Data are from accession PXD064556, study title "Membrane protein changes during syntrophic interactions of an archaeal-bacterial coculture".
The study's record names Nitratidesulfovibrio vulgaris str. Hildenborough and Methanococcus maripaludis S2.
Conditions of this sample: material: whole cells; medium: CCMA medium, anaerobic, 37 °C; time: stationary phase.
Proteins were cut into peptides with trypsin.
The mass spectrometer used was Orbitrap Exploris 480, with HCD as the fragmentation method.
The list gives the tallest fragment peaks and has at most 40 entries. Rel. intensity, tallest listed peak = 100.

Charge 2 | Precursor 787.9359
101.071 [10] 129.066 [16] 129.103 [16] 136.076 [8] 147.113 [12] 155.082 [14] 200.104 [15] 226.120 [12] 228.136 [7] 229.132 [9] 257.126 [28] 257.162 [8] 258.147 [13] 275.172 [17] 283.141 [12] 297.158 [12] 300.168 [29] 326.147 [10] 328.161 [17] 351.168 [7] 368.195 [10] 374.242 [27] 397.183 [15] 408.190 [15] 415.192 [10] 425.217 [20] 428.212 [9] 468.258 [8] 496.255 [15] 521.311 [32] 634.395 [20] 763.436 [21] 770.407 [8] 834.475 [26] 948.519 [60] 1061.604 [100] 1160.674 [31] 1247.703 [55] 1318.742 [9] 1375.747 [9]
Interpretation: GAAGASVLNAELFVQK
ID confidence: 99%
Other contenders: none found
PTMs: none; Share of listed intensity explained: 80%; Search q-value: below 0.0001; Species: Methanococcus maripaludis; Stretches of unproven order: G1-A2
Fragment matches: 101.07: a2 | 129.07: b2 | 129.10: y1-18 | 147.11: y1 | 200.10: b3 | 228.14: internal LN | 229.13: a4 | 257.13: b4 | 257.16: y2-18 | 258.15: y2-17 | 275.17: y2 | 300.17: a5 | 328.16: b5 | 374.24: y3 | 397.18: b6-18 | 415.19: b6 | 496.26: b7-18 | 521.31: y4 | 634.40: y5 | 763.44: y6 | 834.48: y7 | 948.52: y8 | 1061.60: y9 | 1160.67: y10 | 1247.70: y11 | 1318.74: y12